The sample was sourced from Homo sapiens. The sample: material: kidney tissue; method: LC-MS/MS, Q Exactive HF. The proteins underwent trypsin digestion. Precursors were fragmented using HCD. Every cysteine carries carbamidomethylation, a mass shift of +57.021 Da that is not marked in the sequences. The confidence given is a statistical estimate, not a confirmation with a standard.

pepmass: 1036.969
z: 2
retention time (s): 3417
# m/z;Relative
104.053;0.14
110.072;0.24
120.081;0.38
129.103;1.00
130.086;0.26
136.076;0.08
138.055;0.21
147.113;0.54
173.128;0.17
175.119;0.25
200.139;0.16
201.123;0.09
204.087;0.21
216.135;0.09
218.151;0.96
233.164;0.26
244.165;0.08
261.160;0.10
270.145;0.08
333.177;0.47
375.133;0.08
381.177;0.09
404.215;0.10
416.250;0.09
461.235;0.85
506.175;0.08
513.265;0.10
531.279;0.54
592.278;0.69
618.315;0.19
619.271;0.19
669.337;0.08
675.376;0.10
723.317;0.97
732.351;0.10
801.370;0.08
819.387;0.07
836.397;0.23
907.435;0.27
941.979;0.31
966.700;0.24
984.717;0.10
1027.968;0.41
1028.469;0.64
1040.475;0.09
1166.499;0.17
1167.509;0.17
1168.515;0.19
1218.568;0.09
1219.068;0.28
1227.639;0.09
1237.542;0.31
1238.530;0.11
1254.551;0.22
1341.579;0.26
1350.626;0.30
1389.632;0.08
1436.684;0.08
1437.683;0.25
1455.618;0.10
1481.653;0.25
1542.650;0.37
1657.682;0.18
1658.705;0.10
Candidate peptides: {"KSSLDSNSSEMAIMMGADAK": "99%"}
Modified residues: none
Chemical formula: C82H141N23O33S3
Calculated monoisotopic mass: 2071.9224 Da
Intensity explained: 74%
Cleavages seen: 16 of 19
Precursor neutral mass: 2071.923 Da
Peak identities: {"y1 +K": 147.11, "y2 +A": 218.15, "y3 +D": 333.18, "y4 +A": 404.22, "y5 +G": 461.24, "y6 +M": 592.28, "y7 +M": 723.32, "y8 +I": 836.40, "y9 +A": 907.44, "y11 +EM": 1167.51, "y12 +S": 1254.55, "y13 +S": 1341.58, "y14 +N": 1455.62, "y15 +S": 1542.65, "y16 +D": 1657.68, "b2 +KS": 216.14, "b4 +SL": 416.25, "b5 +D": 531.28, "b6 +S": 618.32, "b7 +N": 732.35, "b8 +S": 819.39, "b11 +SEM": 1166.50, "b12 +A": 1237.54, "b12++": 619.27, "b13 +I": 1350.63, "b14 +M": 1481.65, "y1-H2O": 129.10, "y1-NH3": 130.09, "y2-H2O": 200.14, "y2-NH3": 201.12, "b5-H2O": 513.27, "b8-H2O": 801.37, "p-H2O++": 1027.97, "p-NH3++": 1028.47, "internal MGAD": 375.13, "immonium M": 104.05, "y11 isotope": 1168.52}